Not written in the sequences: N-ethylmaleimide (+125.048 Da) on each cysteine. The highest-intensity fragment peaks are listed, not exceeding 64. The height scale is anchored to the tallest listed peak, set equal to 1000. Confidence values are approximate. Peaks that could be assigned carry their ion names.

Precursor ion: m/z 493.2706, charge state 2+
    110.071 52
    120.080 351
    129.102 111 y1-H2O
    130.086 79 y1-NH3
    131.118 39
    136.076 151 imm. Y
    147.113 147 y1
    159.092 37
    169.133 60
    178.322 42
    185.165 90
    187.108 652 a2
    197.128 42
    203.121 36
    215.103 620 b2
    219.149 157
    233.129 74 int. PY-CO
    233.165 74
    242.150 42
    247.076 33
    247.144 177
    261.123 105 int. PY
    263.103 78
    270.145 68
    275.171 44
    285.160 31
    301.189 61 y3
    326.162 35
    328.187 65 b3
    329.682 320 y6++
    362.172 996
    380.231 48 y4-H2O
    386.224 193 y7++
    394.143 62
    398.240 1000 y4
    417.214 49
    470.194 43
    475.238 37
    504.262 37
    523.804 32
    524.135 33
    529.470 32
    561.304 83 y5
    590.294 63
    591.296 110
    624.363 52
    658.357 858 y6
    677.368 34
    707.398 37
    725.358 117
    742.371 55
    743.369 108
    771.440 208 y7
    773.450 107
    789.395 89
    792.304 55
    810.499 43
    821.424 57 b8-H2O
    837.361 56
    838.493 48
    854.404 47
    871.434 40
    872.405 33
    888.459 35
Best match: DVLPYPPGK (confident, 99%)
Modifications: none | Share of listed intensity explained: 55% | Backbone bonds with an ion: 6 of 8 | Neutral mass: 984.527 Da

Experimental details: Species in the dataset: Yarrowia lipolytica and Rhodotorula toruloides. Conditions of this sample: strain: IFO0880; material: cells; method: label-free data-dependent acquisition, Orbitrap Fusion Lumos. Peptides were produced with trypsin as the protease. Fragmentation: HCD.